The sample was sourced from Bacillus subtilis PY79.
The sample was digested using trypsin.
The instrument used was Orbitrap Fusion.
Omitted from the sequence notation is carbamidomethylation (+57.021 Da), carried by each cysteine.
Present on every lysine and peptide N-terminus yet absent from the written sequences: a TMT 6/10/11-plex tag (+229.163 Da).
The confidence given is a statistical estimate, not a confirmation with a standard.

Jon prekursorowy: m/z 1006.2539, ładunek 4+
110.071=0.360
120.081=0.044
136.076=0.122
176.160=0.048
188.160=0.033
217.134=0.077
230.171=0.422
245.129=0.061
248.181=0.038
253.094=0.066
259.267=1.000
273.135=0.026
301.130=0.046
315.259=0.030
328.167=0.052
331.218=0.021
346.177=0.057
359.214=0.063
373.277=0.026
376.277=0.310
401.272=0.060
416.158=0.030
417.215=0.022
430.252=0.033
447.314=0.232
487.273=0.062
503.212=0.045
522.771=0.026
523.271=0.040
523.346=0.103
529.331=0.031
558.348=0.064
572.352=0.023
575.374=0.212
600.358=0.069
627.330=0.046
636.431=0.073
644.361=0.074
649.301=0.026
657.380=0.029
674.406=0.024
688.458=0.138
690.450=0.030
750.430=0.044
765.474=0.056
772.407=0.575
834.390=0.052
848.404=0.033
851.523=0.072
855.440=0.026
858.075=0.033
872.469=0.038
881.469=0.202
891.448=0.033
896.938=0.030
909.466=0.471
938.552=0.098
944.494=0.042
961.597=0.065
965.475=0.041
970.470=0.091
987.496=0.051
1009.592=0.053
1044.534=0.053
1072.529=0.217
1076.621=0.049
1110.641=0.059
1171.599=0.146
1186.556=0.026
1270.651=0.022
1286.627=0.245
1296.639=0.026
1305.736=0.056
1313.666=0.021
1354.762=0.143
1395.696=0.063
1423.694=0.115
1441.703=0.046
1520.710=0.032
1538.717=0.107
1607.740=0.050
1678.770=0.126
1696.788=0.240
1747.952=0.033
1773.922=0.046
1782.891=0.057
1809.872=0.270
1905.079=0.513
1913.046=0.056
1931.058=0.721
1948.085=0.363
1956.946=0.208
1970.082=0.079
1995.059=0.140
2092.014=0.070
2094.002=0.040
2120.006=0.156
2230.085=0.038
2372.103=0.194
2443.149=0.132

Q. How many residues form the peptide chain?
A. 33 residues in total.

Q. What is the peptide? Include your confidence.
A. EAGLGDHYVNHDSALFYHNAAGVPFTASYIQAK
Est. probability: 0.90
Close rivals: none in contention

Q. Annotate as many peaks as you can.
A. 110.071 = imm. H, 120.081 = imm. F, 136.076 = imm. Y, 230.171 = intact tag, 328.167 = internal PFT-H2O, 331.218 = a(1)+, 346.177 = internal PFT, 359.214 = b(1)+, 376.277 = y(1)+, 416.158 = internal DHY, 417.215 = internal PFTA, 430.252 = b(2)+, 447.314 = y(2)+, 487.273 = b(3)+, 558.348 = y(3)-NH3+, 575.374 = y(3)+, 600.358 = b(4)+, 657.380 = b(5)+, 688.458 = y(4)+, 772.407 = b(6)+, 848.404 = b(14)++, 851.523 = y(5)+, 881.469 = a(7)+, 891.448 = b(7)-H2O+, 909.466 = b(7)+, 938.552 = y(6)+, 1009.592 = y(7)+, 1044.534 = a(8)+, 1072.529 = b(8)+, 1110.641 = y(8)+, 1171.599 = b(9)+, 1354.762 = y(10)+, 1520.710 = b(12)-NH3+, 1607.740 = b(13)-NH3+, 1678.770 = b(14)-NH3+